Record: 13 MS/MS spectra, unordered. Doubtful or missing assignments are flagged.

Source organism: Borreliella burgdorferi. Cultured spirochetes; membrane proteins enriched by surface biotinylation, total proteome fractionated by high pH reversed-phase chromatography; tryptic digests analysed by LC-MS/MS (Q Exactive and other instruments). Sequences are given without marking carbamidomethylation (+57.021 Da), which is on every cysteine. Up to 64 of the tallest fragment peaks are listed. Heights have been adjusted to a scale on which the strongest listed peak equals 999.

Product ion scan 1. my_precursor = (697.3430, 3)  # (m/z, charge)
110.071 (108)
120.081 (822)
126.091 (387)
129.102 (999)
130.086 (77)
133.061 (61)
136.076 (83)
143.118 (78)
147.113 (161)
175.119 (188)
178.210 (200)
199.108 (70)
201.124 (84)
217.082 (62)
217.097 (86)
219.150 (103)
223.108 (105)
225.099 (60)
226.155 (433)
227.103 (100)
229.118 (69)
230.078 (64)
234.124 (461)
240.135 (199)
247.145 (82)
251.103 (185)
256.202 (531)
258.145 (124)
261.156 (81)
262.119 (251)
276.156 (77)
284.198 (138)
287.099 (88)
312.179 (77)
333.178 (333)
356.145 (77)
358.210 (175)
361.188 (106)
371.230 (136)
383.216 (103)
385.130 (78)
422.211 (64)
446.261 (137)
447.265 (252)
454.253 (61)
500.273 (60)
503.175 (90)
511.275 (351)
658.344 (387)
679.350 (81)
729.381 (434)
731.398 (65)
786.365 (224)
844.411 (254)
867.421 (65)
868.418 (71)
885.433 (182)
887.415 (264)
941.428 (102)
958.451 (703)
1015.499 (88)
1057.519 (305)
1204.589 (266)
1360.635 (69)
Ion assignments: nothing assigned
Proposed peptides: unknown

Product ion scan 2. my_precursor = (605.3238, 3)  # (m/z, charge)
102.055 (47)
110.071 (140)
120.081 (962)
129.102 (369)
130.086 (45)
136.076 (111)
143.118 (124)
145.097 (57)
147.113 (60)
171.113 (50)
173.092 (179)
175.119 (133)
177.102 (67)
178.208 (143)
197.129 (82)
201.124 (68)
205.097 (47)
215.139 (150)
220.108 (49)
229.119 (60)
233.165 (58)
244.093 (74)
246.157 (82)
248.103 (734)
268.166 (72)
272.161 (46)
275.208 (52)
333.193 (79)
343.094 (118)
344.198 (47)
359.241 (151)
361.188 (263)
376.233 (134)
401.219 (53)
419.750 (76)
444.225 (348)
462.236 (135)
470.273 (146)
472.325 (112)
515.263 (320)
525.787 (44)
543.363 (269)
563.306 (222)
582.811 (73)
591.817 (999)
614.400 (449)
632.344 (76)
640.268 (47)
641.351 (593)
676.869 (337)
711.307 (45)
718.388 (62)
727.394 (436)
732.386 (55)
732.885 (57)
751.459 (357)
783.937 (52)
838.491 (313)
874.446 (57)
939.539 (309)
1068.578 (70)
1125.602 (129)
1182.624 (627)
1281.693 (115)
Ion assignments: y1+ 175.12, y2+ 246.16, y3+ 359.24, y4+ 472.33, y5+ 543.36, y6+ 614.40, y7+ 751.46, y7++ 376.23, y8+ 838.49, y8++ 419.75, y9+ 939.54, y9++ 470.27, y10+ 1068.58, y11+ 1125.60, y11++ 563.31, y12+ 1182.62, y12++ 591.82, y13+ 1281.69, y13++ 641.35, y14++ 676.87, y15++ 727.39, y16++ 783.94, y10-H2O++ 525.79, y12-H2O++ 582.81, y13-H2O++ 632.34, y15-H2O++ 718.39, int(AV-CO) 143.12, int(TA-CO) 145.10, int(AV) 171.11, int(TA) 173.09, int(LT-H2O) 197.13, int(LT) 215.14, int(GGE) 244.09, int(TAV) 272.16, Imm-E 102.06, Imm-H 110.07, Imm-F 120.08
Proposed peptides:
1. [Acetyl]-GFLTAVGGETSHAAILAR picked at isotope +1 - 0.99

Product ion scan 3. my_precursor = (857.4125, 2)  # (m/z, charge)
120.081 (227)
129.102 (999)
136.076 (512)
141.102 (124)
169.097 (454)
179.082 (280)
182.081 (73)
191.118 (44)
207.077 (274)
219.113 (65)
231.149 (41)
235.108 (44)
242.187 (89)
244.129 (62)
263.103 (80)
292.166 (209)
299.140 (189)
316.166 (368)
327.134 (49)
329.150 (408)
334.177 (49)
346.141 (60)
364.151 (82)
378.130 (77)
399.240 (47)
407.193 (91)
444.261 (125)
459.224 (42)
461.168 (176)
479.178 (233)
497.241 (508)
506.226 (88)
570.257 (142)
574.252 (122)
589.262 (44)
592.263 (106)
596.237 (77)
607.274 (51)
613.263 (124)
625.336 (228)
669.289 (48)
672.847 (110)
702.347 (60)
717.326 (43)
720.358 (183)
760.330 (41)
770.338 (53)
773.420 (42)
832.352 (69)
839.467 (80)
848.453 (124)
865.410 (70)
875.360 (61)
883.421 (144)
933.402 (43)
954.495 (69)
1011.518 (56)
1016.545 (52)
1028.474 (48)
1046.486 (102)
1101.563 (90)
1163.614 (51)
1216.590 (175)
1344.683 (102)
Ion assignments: y1+ 182.08, y2+ 329.15, y5+ 625.34, y7+ 839.47, y8+ 954.50, y9+ 1101.56, y11+ 1344.68, y11++ 672.85, b3+ 497.24, b9+ 1216.59, int(PAF) 316.17, int(FDT-H2O) 346.14, int(FDT) 364.15, int(DFD) 378.13, int(YKD) 407.19, int(KPAF) 444.26, int(DFDT) 479.18, int(KDFD) 506.23, Imm-F 120.08, Imm-Y 136.08
Proposed peptides:
1. [Acetyl]-YYKDFDTLKPAFY picked at isotope +1 - 0.90
2. YYKDFDTLK[Acetyl]PAFY picked at isotope +1 - 0.10

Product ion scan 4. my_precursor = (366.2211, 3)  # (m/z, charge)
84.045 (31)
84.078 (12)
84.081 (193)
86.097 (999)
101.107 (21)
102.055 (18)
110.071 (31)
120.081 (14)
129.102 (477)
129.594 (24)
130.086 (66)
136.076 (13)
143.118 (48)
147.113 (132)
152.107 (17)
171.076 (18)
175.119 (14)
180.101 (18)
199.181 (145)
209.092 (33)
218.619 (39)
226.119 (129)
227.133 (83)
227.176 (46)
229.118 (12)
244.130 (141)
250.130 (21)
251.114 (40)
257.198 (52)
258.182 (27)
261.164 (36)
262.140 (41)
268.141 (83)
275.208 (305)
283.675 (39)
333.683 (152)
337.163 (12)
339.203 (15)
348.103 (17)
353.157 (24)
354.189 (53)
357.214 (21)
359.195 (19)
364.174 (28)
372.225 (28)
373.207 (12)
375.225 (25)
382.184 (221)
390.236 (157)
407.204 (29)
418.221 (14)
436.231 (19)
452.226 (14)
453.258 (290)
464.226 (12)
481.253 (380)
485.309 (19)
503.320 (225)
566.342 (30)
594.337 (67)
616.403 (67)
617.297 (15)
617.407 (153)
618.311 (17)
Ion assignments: y1+ 147.11, y2+ 275.21, y4+ 503.32, y5+ 616.40, y6++ 390.24, y1-H2O+ 129.10, y1-NH3+ 130.09, y2-H2O+ 257.20, y2-NH3+ 258.18, y2-NH3++ 129.59, y4-H2O+ 485.31, a1+ 143.12, int(EV) 229.12, int(EVK-H2O) 339.20, int(EVK) 357.21, Imm-E-H2O 84.05, Imm-K-NH3 84.08, Imm-L/I 86.10, Imm-K 101.11, Imm-E 102.06, Imm-F 120.08, Imm-Y 136.08
Proposed peptides:
1. [Acetyl]-KFYIEVKK - 0.90

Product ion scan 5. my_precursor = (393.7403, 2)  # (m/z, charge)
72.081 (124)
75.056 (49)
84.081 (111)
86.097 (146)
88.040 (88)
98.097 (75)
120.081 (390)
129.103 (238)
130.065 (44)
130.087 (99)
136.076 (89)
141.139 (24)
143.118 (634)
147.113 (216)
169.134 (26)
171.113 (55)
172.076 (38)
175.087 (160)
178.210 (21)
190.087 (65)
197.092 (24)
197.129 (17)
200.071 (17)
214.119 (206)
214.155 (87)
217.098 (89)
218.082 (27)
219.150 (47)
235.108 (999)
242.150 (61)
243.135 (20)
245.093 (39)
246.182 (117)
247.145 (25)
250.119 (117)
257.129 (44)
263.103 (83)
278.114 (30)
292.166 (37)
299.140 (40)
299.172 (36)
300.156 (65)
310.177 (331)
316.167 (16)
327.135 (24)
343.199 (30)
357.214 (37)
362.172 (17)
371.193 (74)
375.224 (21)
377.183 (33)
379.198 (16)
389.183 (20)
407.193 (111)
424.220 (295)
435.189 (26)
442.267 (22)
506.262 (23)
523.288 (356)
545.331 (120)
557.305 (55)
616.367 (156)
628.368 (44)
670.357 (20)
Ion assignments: y1+ 147.11, y3+ 375.22, y5+ 545.33, y6+ 616.37, b1+ 171.11, b2+ 242.15, b3+ 299.17, y1-H2O+ 129.10, y1-NH3+ 130.09, y3-H2O+ 357.21, a1+ 143.12, a2+ 214.16, Imm-K-NH3 84.08, Imm-L/I 86.10
Proposed peptides:
1. [Acetyl]-KAGLN[Deamidated]IK - 0.99

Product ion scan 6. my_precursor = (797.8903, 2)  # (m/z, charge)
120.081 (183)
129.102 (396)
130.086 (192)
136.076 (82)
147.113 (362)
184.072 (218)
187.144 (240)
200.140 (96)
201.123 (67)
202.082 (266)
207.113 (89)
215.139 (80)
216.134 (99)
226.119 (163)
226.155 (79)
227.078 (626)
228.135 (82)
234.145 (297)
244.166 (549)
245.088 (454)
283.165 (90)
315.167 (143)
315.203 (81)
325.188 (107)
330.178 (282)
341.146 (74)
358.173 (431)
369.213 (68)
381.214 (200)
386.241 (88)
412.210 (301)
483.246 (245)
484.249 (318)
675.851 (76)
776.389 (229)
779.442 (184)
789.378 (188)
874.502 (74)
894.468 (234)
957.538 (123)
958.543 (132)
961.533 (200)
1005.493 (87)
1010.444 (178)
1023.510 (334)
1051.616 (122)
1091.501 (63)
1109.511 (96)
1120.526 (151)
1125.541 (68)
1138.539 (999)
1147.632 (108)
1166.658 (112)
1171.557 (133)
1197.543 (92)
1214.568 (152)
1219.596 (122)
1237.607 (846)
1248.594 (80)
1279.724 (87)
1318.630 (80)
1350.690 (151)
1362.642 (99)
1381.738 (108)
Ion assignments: y1+ 147.11, y2+ 234.15, y3+ 381.21, y6+ 779.44, y7+ 894.47, y8+ 1023.51, y9+ 1138.54, y10+ 1237.61, y11+ 1350.69, y11++ 675.85, y1-H2O+ 129.10, y1-NH3+ 130.09, y2-H2O+ 216.13, y8-H2O+ 1005.49, y9-H2O+ 1120.53, y10-H2O+ 1219.60, precursor-NH3++ 789.38, Imm-F 120.08
Proposed peptides:
1. [Acetyl]-SN[Deamidated]LVDEDRIEFSK - 0.90

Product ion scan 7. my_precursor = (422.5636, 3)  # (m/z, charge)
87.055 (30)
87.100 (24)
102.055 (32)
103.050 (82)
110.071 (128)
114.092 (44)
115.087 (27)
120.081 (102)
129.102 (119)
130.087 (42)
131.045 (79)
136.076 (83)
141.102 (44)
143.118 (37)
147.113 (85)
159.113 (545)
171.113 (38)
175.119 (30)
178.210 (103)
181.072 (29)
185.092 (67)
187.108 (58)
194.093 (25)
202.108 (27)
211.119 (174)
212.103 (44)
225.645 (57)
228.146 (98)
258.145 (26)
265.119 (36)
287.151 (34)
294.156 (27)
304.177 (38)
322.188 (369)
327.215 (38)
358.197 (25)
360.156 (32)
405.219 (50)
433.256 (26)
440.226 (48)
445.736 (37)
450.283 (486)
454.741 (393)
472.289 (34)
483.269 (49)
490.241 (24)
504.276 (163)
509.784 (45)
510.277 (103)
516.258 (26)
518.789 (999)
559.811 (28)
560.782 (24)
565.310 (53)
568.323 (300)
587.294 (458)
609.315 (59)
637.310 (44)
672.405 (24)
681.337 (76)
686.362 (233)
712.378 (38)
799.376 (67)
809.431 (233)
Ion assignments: y1+ 147.11, y3+ 450.28, y3++ 225.65, y4+ 565.31, y5+ 712.38, y6+ 809.43, y6++ 405.22, y7++ 483.27, y8++ 518.79, y9++ 568.32, y1-H2O+ 129.10, y1-NH3+ 130.09, y3-NH3+ 433.26, y8-H2O++ 509.78, y8-NH3++ 510.28, a1+ 102.06, int(VAR) 327.22, int(PFD) 360.16, int(RPFD) 516.26, Imm-F 120.08
Proposed peptides:
1. [Acetyl]-SVARPFDFRK picked at isotope +1 - 0.99

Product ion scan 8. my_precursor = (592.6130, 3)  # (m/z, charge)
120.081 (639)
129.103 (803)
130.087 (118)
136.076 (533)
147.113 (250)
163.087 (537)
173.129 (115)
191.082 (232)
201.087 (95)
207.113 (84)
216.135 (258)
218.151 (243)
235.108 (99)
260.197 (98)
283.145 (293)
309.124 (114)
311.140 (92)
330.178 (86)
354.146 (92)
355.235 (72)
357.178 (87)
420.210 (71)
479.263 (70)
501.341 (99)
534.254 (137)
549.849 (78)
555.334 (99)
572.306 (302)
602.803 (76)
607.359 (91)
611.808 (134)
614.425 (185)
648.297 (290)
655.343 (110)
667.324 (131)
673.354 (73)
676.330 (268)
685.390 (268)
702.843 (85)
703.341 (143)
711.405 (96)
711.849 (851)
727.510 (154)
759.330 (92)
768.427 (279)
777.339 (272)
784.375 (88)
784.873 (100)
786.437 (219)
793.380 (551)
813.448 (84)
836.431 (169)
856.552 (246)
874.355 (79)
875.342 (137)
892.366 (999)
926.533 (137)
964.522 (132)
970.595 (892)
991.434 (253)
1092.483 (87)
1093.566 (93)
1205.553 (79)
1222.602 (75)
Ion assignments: y1+ 147.11, y2+ 218.15, y4+ 479.26, y5+ 607.36, y7+ 836.43, y8+ 964.52, y9+ 1093.57, y10+ 1222.60, y10++ 611.81, y11++ 676.33, y12++ 711.85, y13++ 793.38, y1-H2O+ 129.10, y1-NH3+ 130.09, y10-H2O++ 602.80, y11-H2O++ 667.32, y12-H2O++ 702.84, y12-NH3++ 703.34, y13-H2O++ 784.38, y13-NH3++ 784.87, Imm-F 120.08, Imm-Y 136.08
Proposed peptides:
1. [Acetyl]-FYAEEEKNDKNFAK picked at isotope +1 - 0.99

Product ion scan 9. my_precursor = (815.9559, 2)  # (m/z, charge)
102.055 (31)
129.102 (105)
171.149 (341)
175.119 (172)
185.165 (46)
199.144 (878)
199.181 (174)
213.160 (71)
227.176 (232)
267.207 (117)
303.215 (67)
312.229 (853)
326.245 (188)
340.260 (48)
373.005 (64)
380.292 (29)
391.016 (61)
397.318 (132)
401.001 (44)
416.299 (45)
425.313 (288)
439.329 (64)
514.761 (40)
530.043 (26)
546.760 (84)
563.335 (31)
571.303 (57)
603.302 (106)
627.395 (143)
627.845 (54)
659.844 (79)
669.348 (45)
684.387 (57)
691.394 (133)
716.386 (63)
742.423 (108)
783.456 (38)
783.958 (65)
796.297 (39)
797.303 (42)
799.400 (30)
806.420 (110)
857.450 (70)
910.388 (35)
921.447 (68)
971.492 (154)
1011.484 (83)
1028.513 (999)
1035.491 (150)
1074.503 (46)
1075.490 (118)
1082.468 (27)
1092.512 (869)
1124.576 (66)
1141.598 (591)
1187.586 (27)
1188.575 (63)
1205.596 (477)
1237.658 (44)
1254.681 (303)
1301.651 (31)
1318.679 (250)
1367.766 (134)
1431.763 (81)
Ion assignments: y1+ 175.12, y2+ 303.22, y3+ 416.30, y4+ 563.34, y5+ 691.39, y6+ 806.42, y7+ 921.45, y8+ 1035.49, y9+ 1092.51, y9++ 546.76, y10+ 1205.60, y10++ 603.30, y11+ 1318.68, y11++ 659.84, y12+ 1431.76, y12++ 716.39, b2+ 199.14, b3+ 312.23, b4+ 425.31, y5-CH4SO+ 627.40, y6-CH4SO+ 742.42, y7-CH4SO+ 857.45, y8-CH4SO+ 971.49, y9-CH4SO+ 1028.51, y9-H2O+ 1074.50, y9-NH3+ 1075.49, y9-CH4SO++ 514.76, y10-CH4SO+ 1141.60, y10-H2O+ 1187.59, y10-NH3+ 1188.58, y10-CH4SO++ 571.30, y11-CH4SO+ 1254.68, y11-NH3+ 1301.65, y11-CH4SO++ 627.85, y12-CH4SO+ 1367.77, y12-CH4SO++ 684.39, a2+ 171.15, a4+ 397.32, precursor-CH4SO++ 783.46, int(VI-CO) 185.17, int(IL-CO) 199.18, int(VI) 213.16, int(IL) 227.18, int(VIL) 326.25, int(ILL) 340.26, int(VILL) 439.33, precursor-CH4SO++ isotope 783.96
Proposed peptides:
1. VVILLGNDDQM[Oxidation]IKR picked at isotope +1 - 0.99

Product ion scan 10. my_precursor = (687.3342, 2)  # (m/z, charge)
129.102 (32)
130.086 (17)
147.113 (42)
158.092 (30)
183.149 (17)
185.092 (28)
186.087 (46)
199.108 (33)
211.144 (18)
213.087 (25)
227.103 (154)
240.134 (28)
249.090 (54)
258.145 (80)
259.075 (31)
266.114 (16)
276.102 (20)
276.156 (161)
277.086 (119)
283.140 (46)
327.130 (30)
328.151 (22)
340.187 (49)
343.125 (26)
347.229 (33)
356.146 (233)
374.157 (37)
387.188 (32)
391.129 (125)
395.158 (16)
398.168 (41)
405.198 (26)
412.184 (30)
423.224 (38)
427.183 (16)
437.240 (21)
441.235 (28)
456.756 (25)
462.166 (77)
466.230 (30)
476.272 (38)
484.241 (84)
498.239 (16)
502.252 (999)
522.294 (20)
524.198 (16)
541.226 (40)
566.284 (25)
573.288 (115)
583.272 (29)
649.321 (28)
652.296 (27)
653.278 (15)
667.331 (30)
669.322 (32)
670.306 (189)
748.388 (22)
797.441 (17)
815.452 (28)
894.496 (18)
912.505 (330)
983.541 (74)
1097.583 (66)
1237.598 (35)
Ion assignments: y1+ 147.11, y3+ 347.23, y4+ 476.27, y7+ 815.45, y8+ 912.51, y8++ 456.76, y9+ 983.54, y10+ 1097.58, b2+ 277.09, b3+ 391.13, b4+ 462.17, y1-H2O+ 129.10, y1-NH3+ 130.09, y7-H2O+ 797.44, y8-H2O+ 894.50, b2-CH4SO+ 213.09, b2-H2O+ 259.08, b3-CH4SO+ 327.13, b4-CH4SO+ 398.17, a2+ 249.09, int(NAP) 283.14, int(EPI) 340.19, int(ENAP) 412.18, int(PEPI) 437.24, int(PIET) 441.24, int(PEPIE) 566.28, int(PEPIET) 667.33
Proposed peptides:
1. M[Oxidation]ENAPEPIETVK - 0.99

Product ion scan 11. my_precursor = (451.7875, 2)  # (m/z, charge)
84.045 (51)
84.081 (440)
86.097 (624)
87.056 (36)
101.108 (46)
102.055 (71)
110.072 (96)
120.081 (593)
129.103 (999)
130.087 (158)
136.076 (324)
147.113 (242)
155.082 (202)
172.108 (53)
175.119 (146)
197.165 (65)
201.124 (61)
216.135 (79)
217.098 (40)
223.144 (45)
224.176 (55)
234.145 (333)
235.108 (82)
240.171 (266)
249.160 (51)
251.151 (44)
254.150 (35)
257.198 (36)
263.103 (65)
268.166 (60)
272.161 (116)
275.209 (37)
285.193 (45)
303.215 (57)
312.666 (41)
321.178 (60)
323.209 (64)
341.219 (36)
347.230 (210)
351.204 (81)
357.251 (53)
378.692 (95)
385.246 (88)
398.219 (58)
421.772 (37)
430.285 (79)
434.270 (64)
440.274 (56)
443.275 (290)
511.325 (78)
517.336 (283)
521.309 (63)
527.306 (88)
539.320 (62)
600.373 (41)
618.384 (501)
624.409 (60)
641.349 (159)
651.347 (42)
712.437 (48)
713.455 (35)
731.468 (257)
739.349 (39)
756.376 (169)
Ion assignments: nothing assigned
Proposed peptides: no peptide assigned

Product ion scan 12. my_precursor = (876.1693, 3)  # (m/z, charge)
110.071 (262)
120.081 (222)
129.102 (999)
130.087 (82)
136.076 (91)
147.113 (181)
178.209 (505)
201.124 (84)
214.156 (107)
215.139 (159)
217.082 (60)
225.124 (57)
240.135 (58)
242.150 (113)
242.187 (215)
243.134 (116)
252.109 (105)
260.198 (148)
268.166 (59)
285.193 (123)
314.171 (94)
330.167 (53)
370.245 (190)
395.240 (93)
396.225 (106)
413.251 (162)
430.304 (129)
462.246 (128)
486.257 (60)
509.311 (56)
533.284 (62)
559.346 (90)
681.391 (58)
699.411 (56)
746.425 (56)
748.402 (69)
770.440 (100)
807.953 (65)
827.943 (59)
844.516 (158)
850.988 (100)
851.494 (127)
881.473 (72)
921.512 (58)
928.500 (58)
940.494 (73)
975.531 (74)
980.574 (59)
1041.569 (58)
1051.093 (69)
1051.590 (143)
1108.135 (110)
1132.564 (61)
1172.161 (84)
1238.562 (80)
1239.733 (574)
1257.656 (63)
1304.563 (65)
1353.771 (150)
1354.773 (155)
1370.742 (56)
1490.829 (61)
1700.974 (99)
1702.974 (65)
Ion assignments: nothing assigned
Proposed peptides: no confident match

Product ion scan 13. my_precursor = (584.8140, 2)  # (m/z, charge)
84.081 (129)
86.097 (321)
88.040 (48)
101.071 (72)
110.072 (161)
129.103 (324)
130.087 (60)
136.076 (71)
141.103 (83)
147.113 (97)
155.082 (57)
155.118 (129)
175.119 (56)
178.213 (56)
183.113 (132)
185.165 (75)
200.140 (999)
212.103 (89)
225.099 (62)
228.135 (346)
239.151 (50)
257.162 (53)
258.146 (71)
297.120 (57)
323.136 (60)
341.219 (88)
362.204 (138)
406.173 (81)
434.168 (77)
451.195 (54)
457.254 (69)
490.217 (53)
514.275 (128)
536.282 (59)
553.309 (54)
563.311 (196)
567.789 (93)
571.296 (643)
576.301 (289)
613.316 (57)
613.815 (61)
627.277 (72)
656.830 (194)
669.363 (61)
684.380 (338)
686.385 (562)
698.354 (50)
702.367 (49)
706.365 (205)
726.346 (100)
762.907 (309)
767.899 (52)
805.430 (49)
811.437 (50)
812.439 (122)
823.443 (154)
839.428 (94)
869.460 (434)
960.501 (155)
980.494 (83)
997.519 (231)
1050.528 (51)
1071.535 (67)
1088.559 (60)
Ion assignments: nothing assigned
Proposed peptides: unidentified